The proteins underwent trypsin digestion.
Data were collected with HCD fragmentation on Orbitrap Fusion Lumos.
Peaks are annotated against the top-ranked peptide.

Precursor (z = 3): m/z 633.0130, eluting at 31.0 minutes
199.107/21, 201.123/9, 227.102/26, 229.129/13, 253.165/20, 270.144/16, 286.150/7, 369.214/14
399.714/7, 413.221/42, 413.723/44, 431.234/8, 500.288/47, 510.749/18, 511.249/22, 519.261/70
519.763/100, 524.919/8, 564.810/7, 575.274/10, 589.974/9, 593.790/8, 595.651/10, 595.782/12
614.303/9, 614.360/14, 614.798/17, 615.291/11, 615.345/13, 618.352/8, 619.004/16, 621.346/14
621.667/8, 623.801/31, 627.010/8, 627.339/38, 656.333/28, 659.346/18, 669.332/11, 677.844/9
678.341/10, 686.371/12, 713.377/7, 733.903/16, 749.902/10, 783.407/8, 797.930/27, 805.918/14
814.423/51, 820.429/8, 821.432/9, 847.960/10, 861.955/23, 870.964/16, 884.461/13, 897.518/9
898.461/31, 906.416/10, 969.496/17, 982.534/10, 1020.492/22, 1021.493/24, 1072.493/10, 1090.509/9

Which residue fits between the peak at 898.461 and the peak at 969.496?
Gap of 71.035 observed, consistent with residue mass 71.037 for alanine (A).

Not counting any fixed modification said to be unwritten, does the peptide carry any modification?
No, nothing to report.

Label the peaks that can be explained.
431.234 -> y3, 659.346 -> y5, 500.288 -> y8(2+), 564.810 -> y9(2+), 621.346 -> y10(2+), 749.902 -> y12(2+), 814.423 -> y13(2+), 656.333 -> b5, 898.461 -> b7, 969.496 -> b8, 733.903 -> b12(2+), 797.930 -> b13(2+), 861.955 -> b14(2+), 286.150 -> y2-NH3, 399.714 -> y6-NH3(2+), 982.534 -> y8-NH3, 805.918 -> y13-NH3(2+), 253.165 -> b2-NH3, 627.010 -> parent-H2O(3+), 627.339 -> parent-NH3(3+)

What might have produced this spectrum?
LREQEIEALREVQQR
Estimated probability: 0.99
Alternative assignments: none

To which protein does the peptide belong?
MICOS complex subunit mic19 (CTHT_0012250, G0S140, Chaetomium thermophilum), residues 61 to 75.

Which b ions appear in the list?
b5, b7, b8, b12, b13 and b14.

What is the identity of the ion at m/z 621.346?
The peak at m/z 621.346 is y10(2+): the last 10 residues (IEALREVQQR), charge 2+.

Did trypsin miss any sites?
Uncut after R2 and R10; total 2.